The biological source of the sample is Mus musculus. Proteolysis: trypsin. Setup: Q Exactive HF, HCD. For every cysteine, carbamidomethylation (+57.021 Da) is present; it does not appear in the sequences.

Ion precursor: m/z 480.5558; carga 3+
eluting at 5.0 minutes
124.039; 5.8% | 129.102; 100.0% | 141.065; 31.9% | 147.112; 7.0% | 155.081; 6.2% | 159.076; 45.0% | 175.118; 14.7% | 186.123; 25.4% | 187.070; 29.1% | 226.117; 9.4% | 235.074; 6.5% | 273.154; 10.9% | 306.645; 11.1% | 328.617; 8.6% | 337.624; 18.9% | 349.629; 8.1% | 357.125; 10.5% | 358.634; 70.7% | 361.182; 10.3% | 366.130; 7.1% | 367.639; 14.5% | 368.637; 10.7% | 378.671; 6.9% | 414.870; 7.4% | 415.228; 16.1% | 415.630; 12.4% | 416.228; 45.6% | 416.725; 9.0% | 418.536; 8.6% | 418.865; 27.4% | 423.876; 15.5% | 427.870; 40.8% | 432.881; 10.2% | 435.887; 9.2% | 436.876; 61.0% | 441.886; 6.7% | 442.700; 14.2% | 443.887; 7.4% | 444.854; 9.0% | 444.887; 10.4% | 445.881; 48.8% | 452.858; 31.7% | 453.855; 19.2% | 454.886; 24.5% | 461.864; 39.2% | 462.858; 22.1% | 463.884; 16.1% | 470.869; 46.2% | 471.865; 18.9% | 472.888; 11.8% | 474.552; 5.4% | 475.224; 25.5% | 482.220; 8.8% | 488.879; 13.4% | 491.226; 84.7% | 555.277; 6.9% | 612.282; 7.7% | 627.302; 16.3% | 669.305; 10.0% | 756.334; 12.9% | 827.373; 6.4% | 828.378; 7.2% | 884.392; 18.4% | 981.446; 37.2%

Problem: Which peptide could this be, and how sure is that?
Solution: GESGKPGASGHNGER
Confidence in the match: confident, 99%
Next best: -

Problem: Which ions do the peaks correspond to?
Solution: a2+ at 159.076, y1+ at 175.118, b2+ at 187.070, internal PGA at 226.117, internal SGK at 273.154, y5++ at 306.645, y3+ at 361.182, y7++ at 378.671, y13+++ at 418.536, y9++ at 442.700, parent-H2O+++ at 474.552, y4+ at 475.224, y10-H2O++ at 482.220, y10++ at 491.226, y11++ at 555.277, y5+ at 612.282, y13++ at 627.302, y6+ at 669.305, y7+ at 756.334, y8+ at 827.373, b10+ at 828.378, y9+ at 884.392, y10+ at 981.446